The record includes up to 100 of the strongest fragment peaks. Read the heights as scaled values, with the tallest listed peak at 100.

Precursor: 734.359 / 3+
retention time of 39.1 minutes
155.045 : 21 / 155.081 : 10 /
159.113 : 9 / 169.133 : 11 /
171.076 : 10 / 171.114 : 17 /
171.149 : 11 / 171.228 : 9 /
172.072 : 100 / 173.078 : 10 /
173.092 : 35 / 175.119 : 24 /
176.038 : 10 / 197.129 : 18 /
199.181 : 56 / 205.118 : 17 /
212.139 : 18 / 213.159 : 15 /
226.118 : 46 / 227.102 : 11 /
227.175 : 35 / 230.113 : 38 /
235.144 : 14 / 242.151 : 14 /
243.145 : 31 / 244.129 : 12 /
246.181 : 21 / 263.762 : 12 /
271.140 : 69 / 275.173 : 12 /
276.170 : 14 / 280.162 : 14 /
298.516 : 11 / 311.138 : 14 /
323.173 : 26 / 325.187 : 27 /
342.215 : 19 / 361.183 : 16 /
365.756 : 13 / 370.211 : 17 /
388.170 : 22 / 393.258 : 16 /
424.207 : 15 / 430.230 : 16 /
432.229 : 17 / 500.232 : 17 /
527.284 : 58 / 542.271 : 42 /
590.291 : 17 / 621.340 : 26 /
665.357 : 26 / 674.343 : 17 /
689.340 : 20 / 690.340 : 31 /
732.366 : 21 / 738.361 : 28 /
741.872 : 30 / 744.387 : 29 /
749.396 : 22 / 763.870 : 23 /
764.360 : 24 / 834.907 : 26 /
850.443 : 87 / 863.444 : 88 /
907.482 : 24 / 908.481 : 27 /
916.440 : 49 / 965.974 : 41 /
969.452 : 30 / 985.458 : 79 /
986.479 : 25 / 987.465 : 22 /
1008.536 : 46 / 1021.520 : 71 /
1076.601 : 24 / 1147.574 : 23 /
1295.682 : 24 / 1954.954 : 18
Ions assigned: 246.181 (y2 +VK), 197.129 (y3++ +F), 863.444 (y8), 432.229 (y8++), 1021.520 (y10 +GT), 741.872 (y14++), 834.907 (y16++ +AD), 916.440 (y17++ +Y), 965.974 (y18++ +V), 172.072 (b2 +GN), 271.140 (b3 +V), 370.211 (b4 +V), 155.045 (b2-NH3), 969.452 (b19-H2O++), 243.145 (a3), 342.215 (a4), 173.078 (b2 M+1)
Top candidate: GNVVYADGEFKGTPGMGQFVK (0.90)
PTMs: none
Formula: C99H149N25O30S
Monoisotopic mass: 2200.0623 Da
Share of listed intensity explained: 31%
Backbone bonds with an ion: 9 of 20
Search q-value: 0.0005
Measured neutral mass: 2200.055 Da
Order not fixed by the main ion series: G1-N2, A6-D7, G8-K11, G12-T13, P14-Q18, V20-K21

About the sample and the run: Species listed for the study: Anaerostipes caccae and Pseudoramibacter alactolyticus. Sample details: material: cells; time: mid-exponential phase. The digesting enzyme was trypsin. MS/MS on Q Exactive, fragmentation by HCD.